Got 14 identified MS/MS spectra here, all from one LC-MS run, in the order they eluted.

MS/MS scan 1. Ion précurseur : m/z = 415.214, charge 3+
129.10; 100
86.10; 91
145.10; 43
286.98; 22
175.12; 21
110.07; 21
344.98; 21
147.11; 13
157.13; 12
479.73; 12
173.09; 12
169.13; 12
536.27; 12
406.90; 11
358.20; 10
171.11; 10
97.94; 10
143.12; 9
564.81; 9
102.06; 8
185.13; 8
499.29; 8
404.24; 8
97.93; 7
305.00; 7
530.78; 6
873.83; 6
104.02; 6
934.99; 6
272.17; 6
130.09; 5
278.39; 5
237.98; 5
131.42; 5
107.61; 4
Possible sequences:
- TAINEGEEKPR - strong, 90%
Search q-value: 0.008 | Taxon: Nematostella vectensis
Identified fragments: imm L/I at 86.10, imm E at 102.06, a2 at 145.10, b2 at 173.09, y1 at 175.12, y2 at 272.17, y8^2+ at 479.73, y9^2+ at 536.27

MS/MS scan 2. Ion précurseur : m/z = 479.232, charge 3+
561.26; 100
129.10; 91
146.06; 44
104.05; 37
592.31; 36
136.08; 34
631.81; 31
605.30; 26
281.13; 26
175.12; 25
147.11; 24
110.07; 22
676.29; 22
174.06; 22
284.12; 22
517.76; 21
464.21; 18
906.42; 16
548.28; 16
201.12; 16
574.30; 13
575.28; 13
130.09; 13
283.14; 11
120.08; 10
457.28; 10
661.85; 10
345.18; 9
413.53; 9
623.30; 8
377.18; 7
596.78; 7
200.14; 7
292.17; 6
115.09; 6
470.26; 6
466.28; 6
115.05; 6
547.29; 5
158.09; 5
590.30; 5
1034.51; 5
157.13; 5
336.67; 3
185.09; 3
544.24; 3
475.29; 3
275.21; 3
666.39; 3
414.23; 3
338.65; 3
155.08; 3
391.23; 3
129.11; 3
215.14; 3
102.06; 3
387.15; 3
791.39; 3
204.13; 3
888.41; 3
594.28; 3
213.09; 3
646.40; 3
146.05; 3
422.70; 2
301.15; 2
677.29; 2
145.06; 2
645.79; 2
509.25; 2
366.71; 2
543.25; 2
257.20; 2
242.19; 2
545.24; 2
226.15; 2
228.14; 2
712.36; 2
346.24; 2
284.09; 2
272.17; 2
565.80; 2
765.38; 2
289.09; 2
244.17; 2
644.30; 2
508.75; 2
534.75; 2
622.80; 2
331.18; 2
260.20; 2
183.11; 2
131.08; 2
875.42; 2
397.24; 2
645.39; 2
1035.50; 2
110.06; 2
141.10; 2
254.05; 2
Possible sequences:
- YKVSNPADPSSDR - very strong, 99%
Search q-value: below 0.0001 | Taxon: Nematostella vectensis
Identified fragments: imm R at 129.11, imm Y at 136.08, y1-17 at 158.09, y1 at 175.12, y5^2+ at 281.13, internal PAD at 284.12, b2 at 292.17, b6-17^2+ at 336.67, y6^2+ at 338.65, b6^2+ at 345.18, y3 at 377.18, internal DPSS at 387.15, b3 at 391.23, y8^2+ at 422.70, y4 at 464.21, y5-18 at 543.25, y5 at 561.26, b5-18 at 574.30, b5-17 at 575.28, b5 at 592.31, y6 at 676.29, b8 at 875.42

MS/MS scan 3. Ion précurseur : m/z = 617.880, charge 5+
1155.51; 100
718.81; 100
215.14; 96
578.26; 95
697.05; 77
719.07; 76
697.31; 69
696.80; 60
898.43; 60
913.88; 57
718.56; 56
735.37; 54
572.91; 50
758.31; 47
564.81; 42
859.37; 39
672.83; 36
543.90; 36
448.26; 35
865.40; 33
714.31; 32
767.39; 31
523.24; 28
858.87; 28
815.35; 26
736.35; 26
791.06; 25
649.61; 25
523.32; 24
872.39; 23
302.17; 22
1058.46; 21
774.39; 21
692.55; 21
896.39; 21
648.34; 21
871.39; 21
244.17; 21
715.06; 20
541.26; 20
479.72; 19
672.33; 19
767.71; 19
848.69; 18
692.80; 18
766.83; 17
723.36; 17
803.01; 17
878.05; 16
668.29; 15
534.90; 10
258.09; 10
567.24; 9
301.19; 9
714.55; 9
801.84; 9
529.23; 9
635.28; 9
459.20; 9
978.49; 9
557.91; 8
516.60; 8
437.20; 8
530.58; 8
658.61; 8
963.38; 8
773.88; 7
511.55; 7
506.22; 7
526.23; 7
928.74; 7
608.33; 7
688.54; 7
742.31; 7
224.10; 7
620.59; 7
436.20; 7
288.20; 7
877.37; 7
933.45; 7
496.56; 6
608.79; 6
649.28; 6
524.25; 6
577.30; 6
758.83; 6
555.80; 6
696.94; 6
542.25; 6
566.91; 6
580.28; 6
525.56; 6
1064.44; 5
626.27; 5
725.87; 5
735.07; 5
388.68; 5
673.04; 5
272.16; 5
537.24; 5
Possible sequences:
- TLSPGSHAEHGGKPYC[+57.0215]HNPC[+57.0215]YSAEFGPK - very strong, 99%
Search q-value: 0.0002 | Taxon: Nematostella vectensis
Identified fragments: b2 at 215.14, y2 at 244.17, y3 at 301.19, b3 at 302.17, y4 at 448.26, y5 at 577.30, y10^2+ at 578.26, y11^2+ at 635.28, y6 at 648.34, y7 at 735.37, y23^3+ at 877.37, y24^3+ at 896.39, y8 at 898.43, y15^2+ at 913.88, y25^3+ at 928.74, y9 at 1058.46, y10 at 1155.51

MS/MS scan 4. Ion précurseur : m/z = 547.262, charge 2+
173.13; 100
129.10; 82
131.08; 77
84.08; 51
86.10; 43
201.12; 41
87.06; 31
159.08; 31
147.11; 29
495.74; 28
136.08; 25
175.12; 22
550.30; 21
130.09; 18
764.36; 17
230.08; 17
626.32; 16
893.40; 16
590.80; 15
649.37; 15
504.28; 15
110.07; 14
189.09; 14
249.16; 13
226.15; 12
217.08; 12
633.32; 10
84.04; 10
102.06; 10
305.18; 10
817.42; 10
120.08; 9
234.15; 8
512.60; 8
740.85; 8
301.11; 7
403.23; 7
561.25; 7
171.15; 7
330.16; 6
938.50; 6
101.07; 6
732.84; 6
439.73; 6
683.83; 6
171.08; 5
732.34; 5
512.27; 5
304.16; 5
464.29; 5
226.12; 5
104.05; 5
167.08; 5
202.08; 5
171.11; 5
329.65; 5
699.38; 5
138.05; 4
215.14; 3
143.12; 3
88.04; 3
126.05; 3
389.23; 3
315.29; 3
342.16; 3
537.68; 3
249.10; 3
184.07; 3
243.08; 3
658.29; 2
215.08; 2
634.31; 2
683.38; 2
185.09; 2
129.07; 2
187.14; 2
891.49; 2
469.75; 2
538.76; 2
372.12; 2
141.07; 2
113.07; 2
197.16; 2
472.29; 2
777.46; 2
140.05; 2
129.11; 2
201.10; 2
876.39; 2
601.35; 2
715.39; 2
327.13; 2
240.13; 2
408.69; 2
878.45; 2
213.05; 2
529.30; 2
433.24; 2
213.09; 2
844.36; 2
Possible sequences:
- SLEMEAQASK - very strong, 99%
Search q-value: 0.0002 | Taxon: Nematostella vectensis
Identified fragments: imm E-18 at 84.04, imm K-17 at 84.08, imm L/I at 86.10, imm Q at 101.07, imm E at 102.06, imm M at 104.05, y1-18 at 129.10, y1-17 at 130.09, y1 at 147.11, a2 at 173.13, b2 at 201.12, y2 at 234.15, y3 at 305.18, b3 at 330.16, y4 at 433.24, y5 at 504.28, y6 at 633.32, y7 at 764.36, y8-17 at 876.39, y8 at 893.40

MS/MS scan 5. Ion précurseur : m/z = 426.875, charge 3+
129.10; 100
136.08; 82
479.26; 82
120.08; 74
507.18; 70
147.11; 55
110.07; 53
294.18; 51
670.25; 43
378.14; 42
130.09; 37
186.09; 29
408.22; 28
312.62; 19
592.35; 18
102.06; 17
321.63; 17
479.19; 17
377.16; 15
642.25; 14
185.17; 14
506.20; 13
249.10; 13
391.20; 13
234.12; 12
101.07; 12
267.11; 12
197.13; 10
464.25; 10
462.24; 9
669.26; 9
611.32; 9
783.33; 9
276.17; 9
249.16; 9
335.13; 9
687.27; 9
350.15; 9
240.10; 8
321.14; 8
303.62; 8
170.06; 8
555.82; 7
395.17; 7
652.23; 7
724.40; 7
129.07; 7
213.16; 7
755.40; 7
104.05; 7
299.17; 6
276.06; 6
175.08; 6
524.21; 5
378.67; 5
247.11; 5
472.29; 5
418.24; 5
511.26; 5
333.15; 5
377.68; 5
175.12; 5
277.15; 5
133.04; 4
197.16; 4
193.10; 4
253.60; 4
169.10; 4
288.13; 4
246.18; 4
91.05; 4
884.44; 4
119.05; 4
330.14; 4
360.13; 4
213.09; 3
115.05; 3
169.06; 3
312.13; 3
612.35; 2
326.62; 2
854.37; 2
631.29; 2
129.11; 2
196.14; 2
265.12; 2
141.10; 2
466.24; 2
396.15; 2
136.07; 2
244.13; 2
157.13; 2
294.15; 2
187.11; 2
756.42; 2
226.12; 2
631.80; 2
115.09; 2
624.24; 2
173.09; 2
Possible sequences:
- QEHEYIANFK - very strong, 99%
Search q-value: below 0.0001 | Taxon: Nematostella vectensis
Identified fragments: a1 at 101.07, imm E at 102.06, imm H at 110.07, imm F at 120.08, y1-18 at 129.10, y1-17 at 130.09, imm Y at 136.08, y1 at 147.11, internal AN at 186.09, b2-18 at 240.10, internal EH-18 at 249.10, b4-18^2+ at 253.60, internal EH at 267.11, y2-18 at 276.17, y2-17 at 277.15, y2 at 294.18, internal IAN at 299.17, internal ANF at 333.15, b5-18^2+ at 335.13, b3-18 at 377.16, b3-17 at 378.14, y3-17 at 391.20, b3 at 395.17, internal EHE at 396.15, y3 at 408.22, y4-17 at 462.24, y4 at 479.26, b4-18 at 506.20, b4-17 at 507.18, y8^2+ at 511.26, b4 at 524.21, y5 at 592.35, b5-18 at 669.26, b5-17 at 670.25, b5 at 687.27, y6 at 755.40, b6-17 at 783.33, b7-17 at 854.37, y7 at 884.44

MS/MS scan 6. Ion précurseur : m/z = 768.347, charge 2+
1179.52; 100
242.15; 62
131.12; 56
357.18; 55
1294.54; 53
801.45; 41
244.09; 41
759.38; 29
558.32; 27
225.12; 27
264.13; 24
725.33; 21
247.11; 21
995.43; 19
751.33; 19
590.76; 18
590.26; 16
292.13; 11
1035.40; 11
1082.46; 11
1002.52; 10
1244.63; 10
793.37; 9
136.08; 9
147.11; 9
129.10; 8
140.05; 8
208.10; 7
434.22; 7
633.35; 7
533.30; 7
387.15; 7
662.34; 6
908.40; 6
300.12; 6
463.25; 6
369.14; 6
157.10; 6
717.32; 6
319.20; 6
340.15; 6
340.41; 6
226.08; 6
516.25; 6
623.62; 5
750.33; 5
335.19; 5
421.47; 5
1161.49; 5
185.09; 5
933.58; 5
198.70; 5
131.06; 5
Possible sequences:
- LQDPSSDMEVDTAK - very strong, 99%
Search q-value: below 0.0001 | Taxon: Nematostella vectensis
Identified fragments: y1-18 at 129.10, y1 at 147.11, internal PS-28 at 157.10, internal PS at 185.09, b2-17 at 225.12, b2 at 242.15, internal QD at 244.09, internal DPS at 300.12, y3 at 319.20, b3-17 at 340.15, b3 at 357.18, internal DPSS at 387.15, y4 at 434.22, y5 at 533.30, y11^2+ at 590.26, y11^2+ isotope at 590.76, y6 at 662.34, y7 at 793.37, y8 at 908.40, y9 at 995.43, y10 at 1082.46, y11-18 at 1161.49, y11 at 1179.52, y12 at 1294.54

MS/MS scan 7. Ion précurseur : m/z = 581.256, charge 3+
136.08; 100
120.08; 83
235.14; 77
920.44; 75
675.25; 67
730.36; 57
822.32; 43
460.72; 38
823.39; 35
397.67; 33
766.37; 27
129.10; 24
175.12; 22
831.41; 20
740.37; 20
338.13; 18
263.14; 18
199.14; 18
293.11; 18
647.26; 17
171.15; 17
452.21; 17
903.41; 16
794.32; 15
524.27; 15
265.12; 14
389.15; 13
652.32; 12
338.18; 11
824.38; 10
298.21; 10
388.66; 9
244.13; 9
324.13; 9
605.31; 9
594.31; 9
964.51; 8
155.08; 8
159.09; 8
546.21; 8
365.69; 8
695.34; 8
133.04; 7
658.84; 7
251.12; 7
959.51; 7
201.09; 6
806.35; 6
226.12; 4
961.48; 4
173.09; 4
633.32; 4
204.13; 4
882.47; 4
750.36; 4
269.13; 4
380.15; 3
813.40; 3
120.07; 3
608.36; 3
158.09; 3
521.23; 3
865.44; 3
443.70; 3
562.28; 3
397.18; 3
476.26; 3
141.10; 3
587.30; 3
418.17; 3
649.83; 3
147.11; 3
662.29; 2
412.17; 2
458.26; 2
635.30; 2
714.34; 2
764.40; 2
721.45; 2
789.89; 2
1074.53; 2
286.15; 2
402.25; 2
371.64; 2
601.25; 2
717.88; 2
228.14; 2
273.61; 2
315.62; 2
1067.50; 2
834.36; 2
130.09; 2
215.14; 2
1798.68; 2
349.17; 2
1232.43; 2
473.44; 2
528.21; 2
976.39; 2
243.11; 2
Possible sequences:
- C[+57.0215]DRNEFPGNQWYR - very strong, 99%
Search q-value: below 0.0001 | Taxon: Nematostella vectensis
Identified fragments: imm F at 120.08, a1 at 133.04, imm Y at 136.08, internal PG at 155.08, y1-17 at 158.09, imm W at 159.09, y1 at 175.12, internal NQ at 243.11, internal PGN at 269.13, b4^2+ at 273.61, b5^2+ at 338.13, y2 at 338.18, internal PGNQ at 397.18, y7-17^2+ at 452.21, y7^2+ at 460.72, y3 at 524.27, b4 at 546.21, y4-17 at 635.30, a5 at 647.26, y4 at 652.32, b5 at 675.25, y5 at 766.37, a6 at 794.32, y6-17 at 806.35, b6 at 822.32, y6 at 823.39, y7-17 at 903.41, y7 at 920.44, b8 at 976.39, y8 at 1067.50

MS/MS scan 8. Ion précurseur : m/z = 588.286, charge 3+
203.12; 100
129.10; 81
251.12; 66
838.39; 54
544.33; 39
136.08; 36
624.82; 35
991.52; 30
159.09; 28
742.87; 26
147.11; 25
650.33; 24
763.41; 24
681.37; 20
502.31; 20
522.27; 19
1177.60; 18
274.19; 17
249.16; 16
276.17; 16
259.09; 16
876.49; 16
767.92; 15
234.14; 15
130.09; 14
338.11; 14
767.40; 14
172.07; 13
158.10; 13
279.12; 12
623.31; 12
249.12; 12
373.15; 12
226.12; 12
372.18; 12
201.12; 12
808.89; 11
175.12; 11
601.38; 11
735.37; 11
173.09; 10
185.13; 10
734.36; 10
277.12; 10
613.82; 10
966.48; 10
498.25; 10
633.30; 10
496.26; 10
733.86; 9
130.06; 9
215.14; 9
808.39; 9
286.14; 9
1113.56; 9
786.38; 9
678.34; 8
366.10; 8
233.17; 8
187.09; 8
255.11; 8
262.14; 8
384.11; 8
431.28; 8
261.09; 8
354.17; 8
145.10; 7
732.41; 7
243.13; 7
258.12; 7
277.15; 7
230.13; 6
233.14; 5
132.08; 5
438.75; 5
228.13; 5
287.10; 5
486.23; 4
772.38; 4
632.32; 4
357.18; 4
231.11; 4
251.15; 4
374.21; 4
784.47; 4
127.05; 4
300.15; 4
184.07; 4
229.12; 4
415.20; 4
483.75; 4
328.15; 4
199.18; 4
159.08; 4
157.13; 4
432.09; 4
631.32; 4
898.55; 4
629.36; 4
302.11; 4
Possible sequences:
- FMEELFKPQDTYSK - very strong, 99%
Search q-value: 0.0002 | Taxon: Nematostella vectensis
Identified fragments: y1-18 at 129.10, y1-17 at 130.09, imm Y at 136.08, y1 at 147.11, y2 at 234.14, a2 at 251.12, b2 at 279.12, internal EEL-18 at 354.17, internal EEL at 372.18, y8^2+ at 483.75, y4 at 498.25, y10^2+ at 613.82, b10^2+ at 633.30, y11^2+ at 678.34, y12-18^2+ at 733.86, y12-17^2+ at 734.36, y12^2+ at 742.87, y13^2+ at 808.39, y13^2+ isotope at 808.89, y7 at 838.39, y8 at 966.48, y9 at 1113.56

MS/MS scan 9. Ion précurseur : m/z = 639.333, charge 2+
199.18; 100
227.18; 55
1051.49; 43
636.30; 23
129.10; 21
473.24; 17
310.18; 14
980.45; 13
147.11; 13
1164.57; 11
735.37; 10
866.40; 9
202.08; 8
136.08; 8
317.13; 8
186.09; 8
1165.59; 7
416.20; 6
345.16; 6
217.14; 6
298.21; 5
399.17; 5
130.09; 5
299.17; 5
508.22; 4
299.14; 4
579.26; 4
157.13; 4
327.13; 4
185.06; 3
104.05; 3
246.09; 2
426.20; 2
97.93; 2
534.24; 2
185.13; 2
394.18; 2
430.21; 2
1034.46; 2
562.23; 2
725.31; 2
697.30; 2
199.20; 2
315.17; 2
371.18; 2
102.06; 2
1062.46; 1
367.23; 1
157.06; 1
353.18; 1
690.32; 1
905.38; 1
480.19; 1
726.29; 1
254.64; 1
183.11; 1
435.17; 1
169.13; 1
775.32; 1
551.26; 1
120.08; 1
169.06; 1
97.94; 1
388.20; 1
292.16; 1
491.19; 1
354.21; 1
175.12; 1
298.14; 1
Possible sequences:
- ILANMVYYYK - very strong, 99%
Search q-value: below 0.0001 | Taxon: Nematostella vectensis
Identified fragments: imm M at 104.05, y1-18 at 129.10, y1-17 at 130.09, imm Y at 136.08, y1 at 147.11, internal LA-28 at 157.13, internal LA at 185.13, internal AN at 186.09, a2 at 199.18, b2 at 227.18, internal NM at 246.09, y2-18 at 292.16, b3 at 298.21, internal YY-28 at 299.14, internal LAN at 299.17, y2 at 310.18, internal ANM at 317.13, internal YY at 327.13, internal NMV at 345.16, internal MVY at 394.18, internal ANMV at 416.20, internal VYY at 426.20, internal LANM at 430.21, y3 at 473.24, internal NMVY at 508.22, y4 at 636.30, y5 at 735.37, y6 at 866.40, y7 at 980.45, y8-17 at 1034.46, y8 at 1051.49, y9 at 1164.57

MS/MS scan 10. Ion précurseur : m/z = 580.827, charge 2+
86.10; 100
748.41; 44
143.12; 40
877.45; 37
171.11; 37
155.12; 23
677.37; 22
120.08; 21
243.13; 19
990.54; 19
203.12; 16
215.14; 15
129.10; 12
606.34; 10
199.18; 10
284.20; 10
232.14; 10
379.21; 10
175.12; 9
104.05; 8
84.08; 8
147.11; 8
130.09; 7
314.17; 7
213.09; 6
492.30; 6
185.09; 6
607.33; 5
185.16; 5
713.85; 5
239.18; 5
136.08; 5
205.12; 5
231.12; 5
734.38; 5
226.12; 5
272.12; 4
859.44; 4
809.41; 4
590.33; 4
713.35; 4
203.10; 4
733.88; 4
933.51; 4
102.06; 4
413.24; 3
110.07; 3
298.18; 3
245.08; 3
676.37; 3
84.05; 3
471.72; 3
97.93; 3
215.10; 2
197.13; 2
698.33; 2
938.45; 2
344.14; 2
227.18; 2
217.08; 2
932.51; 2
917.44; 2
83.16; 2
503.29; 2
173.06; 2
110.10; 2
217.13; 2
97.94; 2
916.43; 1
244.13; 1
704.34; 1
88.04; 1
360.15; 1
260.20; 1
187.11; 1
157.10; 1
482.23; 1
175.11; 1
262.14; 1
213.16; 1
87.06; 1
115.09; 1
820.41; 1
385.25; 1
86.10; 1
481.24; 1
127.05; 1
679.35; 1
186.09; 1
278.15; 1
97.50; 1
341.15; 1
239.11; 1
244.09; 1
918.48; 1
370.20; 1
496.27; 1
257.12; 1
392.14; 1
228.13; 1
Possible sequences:
- AVIEAANLFGR - very strong, 99%
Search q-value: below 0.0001
Identified fragments: imm E-18 at 84.05, imm L/I at 86.10, imm N at 87.06, imm E at 102.06, imm F at 120.08, a2 at 143.12, b2 at 171.11, y1 at 175.12, internal VI-28 at 185.16, internal AN at 186.09, internal VI at 213.16, internal IE-28 at 215.14, internal NL at 228.13, y2 at 232.14, internal IE at 243.13, internal AAN at 257.12, internal EAA at 272.12, b3 at 284.20, internal IEA at 314.17, y3 at 379.21, a4 at 385.25, b4 at 413.24, y4 at 492.30, y5 at 606.34, y6 at 677.37, y7 at 748.41, y8-18 at 859.44, y8 at 877.45, y9 at 990.54

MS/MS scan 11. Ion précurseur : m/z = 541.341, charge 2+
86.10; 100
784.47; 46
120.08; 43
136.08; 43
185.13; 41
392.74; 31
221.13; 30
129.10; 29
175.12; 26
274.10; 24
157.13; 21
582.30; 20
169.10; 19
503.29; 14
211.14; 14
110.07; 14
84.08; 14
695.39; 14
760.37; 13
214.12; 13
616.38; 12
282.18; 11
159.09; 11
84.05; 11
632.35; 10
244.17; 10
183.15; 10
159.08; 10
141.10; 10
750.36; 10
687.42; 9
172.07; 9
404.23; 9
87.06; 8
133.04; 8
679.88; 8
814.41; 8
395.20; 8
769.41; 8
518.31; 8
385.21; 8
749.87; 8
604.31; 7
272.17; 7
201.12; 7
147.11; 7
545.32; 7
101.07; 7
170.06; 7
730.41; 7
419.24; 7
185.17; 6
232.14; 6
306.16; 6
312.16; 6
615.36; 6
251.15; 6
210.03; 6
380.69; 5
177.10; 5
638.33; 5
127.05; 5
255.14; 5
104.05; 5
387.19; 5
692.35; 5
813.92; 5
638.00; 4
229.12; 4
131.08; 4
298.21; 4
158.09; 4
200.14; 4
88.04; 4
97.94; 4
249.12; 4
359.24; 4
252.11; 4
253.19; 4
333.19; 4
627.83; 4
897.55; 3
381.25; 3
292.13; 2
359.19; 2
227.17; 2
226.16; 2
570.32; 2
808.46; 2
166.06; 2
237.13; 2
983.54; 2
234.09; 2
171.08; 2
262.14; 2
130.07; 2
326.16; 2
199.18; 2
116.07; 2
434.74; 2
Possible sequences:
- ALLPALVASAR - very strong, 99%
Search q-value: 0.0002 | Taxon: Nematostella vectensis
Identified fragments: imm L/I at 86.10, a2 at 157.13, y1-17 at 158.09, y1 at 175.12, b2 at 185.13, internal LPA at 282.18, b3 at 298.21, y3 at 333.19, internal PALV at 381.25, y8^2+ at 392.74, y4 at 404.23, y5 at 503.29, y6 at 616.38, y7 at 687.42, y8 at 784.47, y9 at 897.55

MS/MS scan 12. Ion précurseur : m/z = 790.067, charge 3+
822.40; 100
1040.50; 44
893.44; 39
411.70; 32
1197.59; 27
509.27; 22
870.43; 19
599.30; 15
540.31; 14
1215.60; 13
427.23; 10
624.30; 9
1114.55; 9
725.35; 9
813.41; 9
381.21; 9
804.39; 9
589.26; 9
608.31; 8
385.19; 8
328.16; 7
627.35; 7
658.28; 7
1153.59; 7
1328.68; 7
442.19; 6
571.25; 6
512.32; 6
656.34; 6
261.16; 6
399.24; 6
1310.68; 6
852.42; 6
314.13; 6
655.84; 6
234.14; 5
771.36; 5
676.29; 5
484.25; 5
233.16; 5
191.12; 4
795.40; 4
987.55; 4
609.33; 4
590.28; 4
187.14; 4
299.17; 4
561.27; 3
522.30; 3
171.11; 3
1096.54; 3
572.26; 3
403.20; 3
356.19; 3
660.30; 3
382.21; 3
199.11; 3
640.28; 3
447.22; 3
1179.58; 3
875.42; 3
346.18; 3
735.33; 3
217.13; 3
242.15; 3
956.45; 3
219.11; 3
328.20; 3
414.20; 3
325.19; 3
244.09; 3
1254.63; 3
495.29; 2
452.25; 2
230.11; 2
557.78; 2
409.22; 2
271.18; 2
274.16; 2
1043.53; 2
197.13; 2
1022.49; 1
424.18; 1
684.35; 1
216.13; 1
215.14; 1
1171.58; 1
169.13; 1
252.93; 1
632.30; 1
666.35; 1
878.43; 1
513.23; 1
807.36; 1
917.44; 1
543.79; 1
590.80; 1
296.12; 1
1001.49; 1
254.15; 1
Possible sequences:
- AGLGGALSGEGPFTIFAPTDGAFSK - very strong, 99%
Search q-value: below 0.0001 | Taxon: Nematostella vectensis
Identified fragments: internal GL at 171.11, internal TI-28 at 187.14, internal FA-28 at 191.12, internal TI-18 at 197.13, internal PT at 199.11, internal TI at 215.14, y2-18 at 216.13, internal FA at 219.11, internal IF-28 at 233.16, y2 at 234.14, b3 at 242.15, internal GEG at 244.09, internal IF at 261.16, a4 at 271.18, internal PTD-18 at 296.12, b4 at 299.17, internal PTD at 314.13, internal PFT-18 at 328.16, a5 at 328.20, internal PFT at 346.18, b5 at 356.19, y3 at 381.21, a6 at 399.24, internal GPFT at 403.20, b6-18 at 409.22, y8^2+ at 411.70, b6 at 427.23, internal PTDGA at 442.19, y9^2+ at 447.22, y4 at 452.25, y5 at 509.27, a7 at 512.32, b7-18 at 522.30, b7 at 540.31, internal PTDGAF at 589.26, y6 at 624.30, b8 at 627.35, b9-18 at 666.35, y7 at 725.35, b10-18 at 795.40, y8-18 at 804.39, b10 at 813.41, y8 at 822.40, b11-18 at 852.42, b11 at 870.43, y9-18 at 875.42, y9 at 893.44, y10-18 at 1022.49, y10 at 1040.50, b13-18 at 1096.54, b13 at 1114.55, y11 at 1153.59, b14-18 at 1197.59, b14 at 1215.60, y12 at 1254.63, b15-18 at 1310.68, b15 at 1328.68

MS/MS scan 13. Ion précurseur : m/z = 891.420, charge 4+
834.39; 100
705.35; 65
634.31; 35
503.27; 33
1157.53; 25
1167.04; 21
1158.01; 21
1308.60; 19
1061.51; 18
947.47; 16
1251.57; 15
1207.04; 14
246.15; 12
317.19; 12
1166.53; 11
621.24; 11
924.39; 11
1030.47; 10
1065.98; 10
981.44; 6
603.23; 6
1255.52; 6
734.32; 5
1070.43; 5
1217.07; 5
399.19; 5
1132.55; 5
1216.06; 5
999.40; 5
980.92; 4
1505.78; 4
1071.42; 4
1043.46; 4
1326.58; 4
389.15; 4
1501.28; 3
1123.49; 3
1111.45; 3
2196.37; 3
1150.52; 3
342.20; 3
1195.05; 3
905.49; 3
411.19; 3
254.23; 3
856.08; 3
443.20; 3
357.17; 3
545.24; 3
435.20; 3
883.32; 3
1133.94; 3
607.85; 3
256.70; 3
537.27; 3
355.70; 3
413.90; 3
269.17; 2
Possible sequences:
- DLC[+57.0215]TTIDFDPDKAM[+15.9949]GHIVAGGTVANIEAMWAAR - strong, 90%
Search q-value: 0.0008 | Taxon: Nematostella vectensis
Identified fragments: y2 at 246.15, y3 at 317.19, internal NIE at 357.17, b3 at 389.15, y4 at 503.27, y5 at 634.31, y6 at 705.35, y7 at 834.39, y8 at 947.47, y9 at 1061.51, y10 at 1132.55, b22-18^2+ at 1157.53, b22-17^2+ at 1158.01, b22^2+ at 1166.53, b22^2+ isotope at 1167.04, b23^2+ at 1216.06, b24^2+ at 1251.57, b25^2+ at 1308.60

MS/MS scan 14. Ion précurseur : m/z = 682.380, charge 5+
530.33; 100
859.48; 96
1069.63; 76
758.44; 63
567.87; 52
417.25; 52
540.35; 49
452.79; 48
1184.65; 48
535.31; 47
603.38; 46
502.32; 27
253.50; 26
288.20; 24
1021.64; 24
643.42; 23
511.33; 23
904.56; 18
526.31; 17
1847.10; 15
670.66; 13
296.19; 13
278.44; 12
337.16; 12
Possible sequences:
- LANKIPVVSVIAIMGTTEESAVDPLTDILELR - strong, 90%
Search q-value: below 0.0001
Identified fragments: y2 at 288.20, internal PVV at 296.19, y3 at 417.25, b9-18^2+ at 452.79, b10-18^2+ at 502.32, b10^2+ at 511.33, y9-18^2+ at 526.31, y4 at 530.33, y9^2+ at 535.31, b5 at 540.35, b11^2+ at 567.87, b12^2+ at 603.38, y5 at 643.42, y6 at 758.44, y7 at 859.48, b9-18 at 904.56, b10 at 1021.64, y9 at 1069.63, y10 at 1184.65

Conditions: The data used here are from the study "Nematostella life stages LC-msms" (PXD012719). The biological source of the sample is Nematostella vectensis. Protease for the digest: trypsin. Acquired on Q Exactive with HCD.